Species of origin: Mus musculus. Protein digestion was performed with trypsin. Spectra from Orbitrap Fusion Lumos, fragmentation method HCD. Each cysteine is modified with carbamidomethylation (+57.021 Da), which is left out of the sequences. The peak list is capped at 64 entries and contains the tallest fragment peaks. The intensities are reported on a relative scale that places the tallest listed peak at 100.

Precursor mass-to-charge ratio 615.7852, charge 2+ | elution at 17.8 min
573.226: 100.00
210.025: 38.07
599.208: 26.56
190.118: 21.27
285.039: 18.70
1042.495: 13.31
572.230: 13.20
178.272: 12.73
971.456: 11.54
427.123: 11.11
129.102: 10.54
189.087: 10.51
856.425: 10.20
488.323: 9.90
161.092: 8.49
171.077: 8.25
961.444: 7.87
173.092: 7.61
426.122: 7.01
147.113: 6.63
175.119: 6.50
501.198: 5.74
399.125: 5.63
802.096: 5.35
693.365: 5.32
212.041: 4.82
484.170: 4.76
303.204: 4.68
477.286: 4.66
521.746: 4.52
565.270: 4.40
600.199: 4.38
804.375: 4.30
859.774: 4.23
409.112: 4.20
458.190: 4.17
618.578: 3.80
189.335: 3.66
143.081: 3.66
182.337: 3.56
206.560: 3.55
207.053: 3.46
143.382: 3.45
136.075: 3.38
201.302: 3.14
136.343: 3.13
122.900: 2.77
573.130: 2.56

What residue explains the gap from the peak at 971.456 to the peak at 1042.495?
The two peaks differ by 71.039; this matches alanine (A), residue mass 71.037.

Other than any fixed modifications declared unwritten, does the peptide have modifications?
No modifications to list.

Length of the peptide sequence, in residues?
Peptide length = 11 residues.

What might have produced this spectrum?
1. TSADYTDAMKK | 0.99

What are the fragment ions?
y1 (147.11), y4 (477.29), y6 (693.37), y7 (856.43), y8 (971.46), y9 (1042.50), y9²⁺ (521.75), y10²⁺ (565.27), b2 (189.09), y1-H2O (129.10), b2-H2O (171.08), a2 (161.09), Imm-Y (136.08)

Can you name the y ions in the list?
y1, y4, y6, y7, y8, y9 and y10.

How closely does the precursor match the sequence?
The computed m/z is 615.7872; the error is therefore -3.2 ppm.

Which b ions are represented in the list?
b2.

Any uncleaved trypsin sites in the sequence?
The missed-cleavage count is 1, with no cut after K10.